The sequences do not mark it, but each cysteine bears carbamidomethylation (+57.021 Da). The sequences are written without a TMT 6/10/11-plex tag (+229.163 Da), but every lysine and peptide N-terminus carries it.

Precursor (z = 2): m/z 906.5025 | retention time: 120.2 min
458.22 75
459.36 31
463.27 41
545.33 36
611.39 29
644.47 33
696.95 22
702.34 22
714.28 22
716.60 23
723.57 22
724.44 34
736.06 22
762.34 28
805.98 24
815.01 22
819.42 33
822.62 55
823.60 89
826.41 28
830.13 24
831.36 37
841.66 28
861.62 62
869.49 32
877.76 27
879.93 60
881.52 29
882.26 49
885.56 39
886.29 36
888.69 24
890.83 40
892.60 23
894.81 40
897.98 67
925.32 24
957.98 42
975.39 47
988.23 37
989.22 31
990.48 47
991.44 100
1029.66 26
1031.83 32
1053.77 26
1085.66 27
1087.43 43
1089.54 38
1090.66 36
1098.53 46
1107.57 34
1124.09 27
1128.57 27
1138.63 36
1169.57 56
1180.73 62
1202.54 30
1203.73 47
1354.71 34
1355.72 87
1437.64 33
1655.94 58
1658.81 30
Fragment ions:
m/z 458.22: b2
m/z 459.36: b2 isotope
m/z 463.27: y2
m/z 545.33: b3
m/z 644.47: b4
m/z 723.57: y4
m/z 822.62: y5
m/z 990.48: b7
m/z 1089.54: b8
m/z 1202.54: b9
m/z 1354.71: y10
Best hit: LDSVACDVLFSK
Match probability: 99%
Modifications: only the fixed ones | Formula: C75[13C]8H136N16[15N]2O24S | Calculated mass: 1810.9905 Da | Protein match: E3 ubiquitin-protein ligase UBR4 (UBR4, Q5T4S7) | Residues: 948-959 | Species: Homo sapiens | Measured neutral mass: 1810.990 Da

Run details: Derived from Homo sapiens. Recorded for this sample: fraction: 18. The peptides come from proteins digested with trypsin. Fragmentation was carried out by CID, with Orbitrap Fusion Lumos as the instrument. Fragment tolerance: 0.5 m/z.